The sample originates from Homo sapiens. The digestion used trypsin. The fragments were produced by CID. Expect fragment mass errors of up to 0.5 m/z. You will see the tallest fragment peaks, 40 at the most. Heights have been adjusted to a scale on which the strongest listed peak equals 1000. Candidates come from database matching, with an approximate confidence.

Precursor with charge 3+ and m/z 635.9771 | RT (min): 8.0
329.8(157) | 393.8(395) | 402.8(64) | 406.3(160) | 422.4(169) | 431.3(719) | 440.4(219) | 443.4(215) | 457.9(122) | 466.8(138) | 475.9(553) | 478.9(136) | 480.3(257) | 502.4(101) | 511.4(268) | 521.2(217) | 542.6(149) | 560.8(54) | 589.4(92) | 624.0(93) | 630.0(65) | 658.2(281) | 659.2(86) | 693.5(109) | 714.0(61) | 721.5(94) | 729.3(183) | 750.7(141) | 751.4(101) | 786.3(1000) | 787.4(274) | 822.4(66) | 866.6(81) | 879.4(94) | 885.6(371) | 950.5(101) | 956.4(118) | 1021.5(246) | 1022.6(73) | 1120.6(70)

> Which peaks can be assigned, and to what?
406.3 y3 +AC[Carbamidomethyl]R
521.2 y4 +D
658.2 y5 +H
329.8 y5++
729.3 y6 +A
786.3 y7 +G
393.8 y7++
885.6 y8 +V
443.4 y8++
956.4 y9 +A
478.9 y9++
542.6 y11++ +GA
714.0 y15++
480.3 b2 +[TMT6plex]-SY
721.5 b5 +PGS
822.4 b6 +T
879.4 b7 +G
440.4 b7++
950.5 b8 +A
475.9 b8++
1021.5 b9 +A
511.4 b9++
1120.6 b10 +V
560.8 b10++
589.4 b11++ +G
750.7 b14++ +AHD
866.6 b16++ +AC[Carbamidomethyl]
466.8 b8-H2O++
502.4 b9-H2O++
693.5 b13++ or a5
630.0 prec-H2O+++
659.2 y5 iso1
787.4 y7 iso1
1022.6 b9 iso1

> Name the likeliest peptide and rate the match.
1. [TMT6plex]-SYPGSTGAAVGAHDAC[Carbamidomethyl]R - 0.99

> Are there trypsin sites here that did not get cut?
No missed sites.